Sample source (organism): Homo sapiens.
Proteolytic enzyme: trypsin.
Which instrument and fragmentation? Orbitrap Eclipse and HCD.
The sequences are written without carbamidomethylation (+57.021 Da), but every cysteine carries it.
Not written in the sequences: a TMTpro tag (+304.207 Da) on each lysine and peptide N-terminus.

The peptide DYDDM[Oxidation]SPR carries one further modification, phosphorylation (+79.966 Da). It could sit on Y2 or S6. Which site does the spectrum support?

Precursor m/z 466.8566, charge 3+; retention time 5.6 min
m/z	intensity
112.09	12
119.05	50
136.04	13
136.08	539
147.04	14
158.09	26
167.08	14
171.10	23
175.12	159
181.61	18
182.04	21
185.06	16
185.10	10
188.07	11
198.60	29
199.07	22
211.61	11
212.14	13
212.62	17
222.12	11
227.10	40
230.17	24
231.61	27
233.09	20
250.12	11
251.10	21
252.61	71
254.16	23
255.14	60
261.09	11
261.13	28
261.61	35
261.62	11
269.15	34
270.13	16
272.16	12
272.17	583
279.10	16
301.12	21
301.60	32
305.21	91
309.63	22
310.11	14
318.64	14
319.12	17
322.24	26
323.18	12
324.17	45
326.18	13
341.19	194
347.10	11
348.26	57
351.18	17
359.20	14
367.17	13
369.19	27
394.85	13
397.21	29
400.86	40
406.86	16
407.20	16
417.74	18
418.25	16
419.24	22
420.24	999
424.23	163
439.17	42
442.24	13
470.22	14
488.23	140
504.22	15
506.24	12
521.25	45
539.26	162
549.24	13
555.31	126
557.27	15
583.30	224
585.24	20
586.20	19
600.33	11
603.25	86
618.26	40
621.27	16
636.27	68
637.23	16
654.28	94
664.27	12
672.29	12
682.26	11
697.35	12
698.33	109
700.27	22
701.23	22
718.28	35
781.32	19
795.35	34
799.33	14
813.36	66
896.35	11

With the modification on S6 there is a fit to b2 at 583.30, b3 at 698.33 and b4 at 813.36; with it on Y2 there is not. The modification resides on S6; written in full, DYDDM[Oxidation]S[Phospho]PR.

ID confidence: 0.99
Ion assignments: 112.09 (imm R-NH3) | 136.08 (imm Y) | 158.09 (y1-NH3) | 171.10 (y3-H3PO4 2+) | 175.12 (y1) | 251.10 (YD-CO internal) | 254.16 (y2-H2O) | 255.14 (y2-NH3) | 272.17 (y2) | 279.10 (YD internal) | 305.21 (tag ion) | 341.19 (y3-H3PO4) | 420.24 (b1) | 439.17 (y3) | 488.23 (y4-H3PO4) | 555.31 (a2) | 583.30 (b2) | 586.20 (y4) | 603.25 (y5-H3PO4) | 637.23 (y5-CH4SO) | 698.33 (b3) | 701.23 (y5) | 718.28 (y6-H3PO4) | 795.35 (b4-H2O) | 813.36 (b4)